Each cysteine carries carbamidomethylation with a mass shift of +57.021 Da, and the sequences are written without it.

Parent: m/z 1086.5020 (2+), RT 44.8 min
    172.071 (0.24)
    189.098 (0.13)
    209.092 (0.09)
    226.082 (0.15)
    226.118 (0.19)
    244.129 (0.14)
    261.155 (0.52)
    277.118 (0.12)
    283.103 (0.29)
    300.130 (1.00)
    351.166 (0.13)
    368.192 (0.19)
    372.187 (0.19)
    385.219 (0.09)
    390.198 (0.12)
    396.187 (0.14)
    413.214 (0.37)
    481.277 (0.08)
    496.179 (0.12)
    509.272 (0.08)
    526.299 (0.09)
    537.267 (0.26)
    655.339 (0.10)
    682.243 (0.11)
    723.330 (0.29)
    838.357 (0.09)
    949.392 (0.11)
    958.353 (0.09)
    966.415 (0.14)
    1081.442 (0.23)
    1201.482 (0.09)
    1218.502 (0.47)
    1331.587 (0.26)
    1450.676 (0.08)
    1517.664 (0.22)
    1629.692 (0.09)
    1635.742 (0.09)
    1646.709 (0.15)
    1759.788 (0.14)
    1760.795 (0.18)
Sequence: GNQILEWLHDQDGEFENK - 99%
Elemental formula: C95H138N26O33; Calculated mass: 2170.9920 Da; Precursor error: -1.2 ppm; Intensity explained: 84%; Backbone bonds with an ion: 14 of 17; Taxon: Aliivibrio salmonicida; Neutral mass: 2170.989 Da; Order not fixed by the main ion series: G1-N2, G13-E14, N17-K18
Interpreted peaks: 172.071: b2+; 244.129: y2-NH3+; 261.155: y2+; 277.118: internal-EF; 283.103: b3-NH3+; 300.130: b3+; 372.187: y3-H2O+; 385.219: a4+; 390.198: y3+; 396.187: b4-NH3+; 413.214: b4+; 496.179: internal-HDQD; 509.272: b5-NH3+; 526.299: b5+; 537.267: y4+; 655.339: b6+; 723.330: y6+; 838.357: y7+; 949.392: y8-NH3+; 966.415: y8+; 1081.442: y9+; 1201.482: y10-NH3+; 1218.502: y10+; 1331.587: y11+; 1517.664: y12+; 1629.692: y13-NH3+; 1635.742: b14+; 1646.709: y13+; 1759.788: y14+; 1760.795: y14+ isotope

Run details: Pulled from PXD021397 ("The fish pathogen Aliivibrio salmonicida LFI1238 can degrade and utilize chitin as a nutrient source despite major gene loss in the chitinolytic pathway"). The biological material was derived from Aliivibrio salmonicida LFI1238. Experimental condition: strain: LFI1238; medium: minimal medium with 1% beta-chitin as sole carbon source; time: mid-exponential phase. The proteins underwent trypsin digestion. Mass spectrometer Q Exactive, fragmentation HCD.